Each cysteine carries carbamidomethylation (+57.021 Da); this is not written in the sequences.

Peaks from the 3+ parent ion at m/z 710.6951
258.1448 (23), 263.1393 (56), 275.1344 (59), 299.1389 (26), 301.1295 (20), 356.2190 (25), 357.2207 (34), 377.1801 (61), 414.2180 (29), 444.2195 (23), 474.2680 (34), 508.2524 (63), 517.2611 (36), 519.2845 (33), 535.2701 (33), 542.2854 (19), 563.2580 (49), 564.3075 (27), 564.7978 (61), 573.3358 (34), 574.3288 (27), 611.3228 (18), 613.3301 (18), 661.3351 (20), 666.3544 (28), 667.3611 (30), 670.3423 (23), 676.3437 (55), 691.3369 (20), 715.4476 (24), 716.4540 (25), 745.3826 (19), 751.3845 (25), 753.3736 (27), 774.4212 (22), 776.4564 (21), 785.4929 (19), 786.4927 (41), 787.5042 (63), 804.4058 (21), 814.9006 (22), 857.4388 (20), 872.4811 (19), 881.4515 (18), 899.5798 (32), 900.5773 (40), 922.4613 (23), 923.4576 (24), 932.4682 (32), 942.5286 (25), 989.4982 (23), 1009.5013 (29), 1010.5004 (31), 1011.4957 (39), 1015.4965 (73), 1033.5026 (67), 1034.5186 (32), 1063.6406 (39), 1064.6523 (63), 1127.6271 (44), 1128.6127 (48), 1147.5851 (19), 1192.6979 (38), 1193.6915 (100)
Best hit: ETPTAVSESTPGTWLVLADR [uncertain, 60%]
Peak identities:
* 1127.6271 = y10
* 573.3358 = y5
* 474.2680 = y4
* 564.3075 = y10++

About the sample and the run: Organism(s): Myxococcus xanthus DK 1622. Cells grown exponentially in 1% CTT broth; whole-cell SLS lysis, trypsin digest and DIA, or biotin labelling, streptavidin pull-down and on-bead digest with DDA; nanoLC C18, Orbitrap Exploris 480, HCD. Sample details: strain: DK1622 background; material: cells. Digestion of the proteins employed trypsin. The peptide ions were fragmented by HCD; the mass spectrometer was Orbitrap Exploris 480.